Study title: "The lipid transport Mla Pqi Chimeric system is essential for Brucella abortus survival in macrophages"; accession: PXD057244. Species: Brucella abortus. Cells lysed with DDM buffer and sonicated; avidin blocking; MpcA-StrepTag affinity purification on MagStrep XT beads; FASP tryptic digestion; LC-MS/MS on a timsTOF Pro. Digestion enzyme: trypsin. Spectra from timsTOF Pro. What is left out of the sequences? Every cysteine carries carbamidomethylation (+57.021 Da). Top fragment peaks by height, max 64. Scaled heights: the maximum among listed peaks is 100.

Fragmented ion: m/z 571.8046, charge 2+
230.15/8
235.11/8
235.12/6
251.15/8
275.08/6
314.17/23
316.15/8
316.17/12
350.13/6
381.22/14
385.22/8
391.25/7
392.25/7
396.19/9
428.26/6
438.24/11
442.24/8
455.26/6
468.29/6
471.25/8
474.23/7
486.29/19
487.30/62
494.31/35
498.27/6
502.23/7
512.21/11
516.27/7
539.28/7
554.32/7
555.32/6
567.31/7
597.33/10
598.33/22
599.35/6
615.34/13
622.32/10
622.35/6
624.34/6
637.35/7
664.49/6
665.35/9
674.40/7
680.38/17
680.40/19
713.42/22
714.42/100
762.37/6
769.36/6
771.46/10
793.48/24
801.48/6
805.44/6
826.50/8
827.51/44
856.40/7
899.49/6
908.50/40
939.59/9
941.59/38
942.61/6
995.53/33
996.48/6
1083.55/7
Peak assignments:
235.11	b2
316.15	int. SDL
350.13	b3
381.22	y3
494.31	y4
498.27	y8(2+)
680.40	y5
762.37	b6
793.48	y6
908.50	y7
995.53	y8
996.48	b8
Top hit: FSDLWLHPK (0.99)
Mods: none; Chemical formula: C56H79N13O13; Monoisotopic mass: 1141.5920 Da; Intensity explained: 23%; Bonds covered: 7 of 8; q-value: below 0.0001; From protein: nitrate reductase (quinone) (narG, Q577B4); Residues: 291-299; Taxon: Brucella abortus; Precursor neutral mass: 1141.595 Da; Residues whose order the peaks leave open: H7-P8